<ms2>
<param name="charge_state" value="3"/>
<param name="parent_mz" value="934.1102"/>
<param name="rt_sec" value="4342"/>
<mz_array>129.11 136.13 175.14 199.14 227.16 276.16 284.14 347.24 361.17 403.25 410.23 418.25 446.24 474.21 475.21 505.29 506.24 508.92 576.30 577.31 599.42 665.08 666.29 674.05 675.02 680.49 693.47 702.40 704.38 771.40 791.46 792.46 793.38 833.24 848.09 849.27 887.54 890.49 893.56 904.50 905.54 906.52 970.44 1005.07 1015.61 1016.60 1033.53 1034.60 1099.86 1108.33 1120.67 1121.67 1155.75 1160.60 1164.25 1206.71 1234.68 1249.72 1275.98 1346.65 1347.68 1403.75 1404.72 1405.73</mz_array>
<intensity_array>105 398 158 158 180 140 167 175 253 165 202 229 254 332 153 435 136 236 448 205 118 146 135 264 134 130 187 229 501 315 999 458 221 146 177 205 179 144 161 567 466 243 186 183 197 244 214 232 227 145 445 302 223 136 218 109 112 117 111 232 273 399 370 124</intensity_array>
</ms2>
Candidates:
1) AAAM(+15.99)LPTVGEGYGYGPESELSQASAATR - 99%
Mods: oxidation on M4
Molecular formula: C119H186N32O44S
Bonds covered: 18 of 27
Neutral mass: 2799.309 Da
Residues whose order the peaks leave open: A1-M4, P6-V8, G9-G13
Fragment assignments: 175.14 = y1; 276.16 = y2; 347.24 = y3; 418.25 = y4; 505.29 = y5; 576.30 = y6; 704.38 = y7; 791.46 = y8; 904.50 = y9; 1033.53 = y10; 1120.67 = y11; 1249.72 = y12; 1346.65 = y13; 674.05 = y13²⁺; 1403.75 = y14; 702.40 = y14²⁺; 1015.61 = y20²⁺; 1164.25 = y23²⁺; 361.17 = b4; 474.21 = b5; 771.40 = b8; 1234.68 = b13; 1016.60 = y10-NH3; 693.47 = y14-H2O²⁺; 446.24 = a5; 136.13 = Imm-Y; 506.24 = y5 isotope; 577.31 = y6 isotope; 792.46 = y8 isotope; 1121.67 = y11 isotope; 1404.72 = y14 isotope

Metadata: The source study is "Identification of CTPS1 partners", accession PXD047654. Sample organism: Homo sapiens. Sample conditions: strain: HEK293T; material: cells; extract: GFP-Trap immunoprecipitate, on-bead tryptic digest. Proteolysis was carried out with trypsin. Instrument: Orbitrap Fusion, HCD. MS2 resolution: low (0.5 m/z tolerance).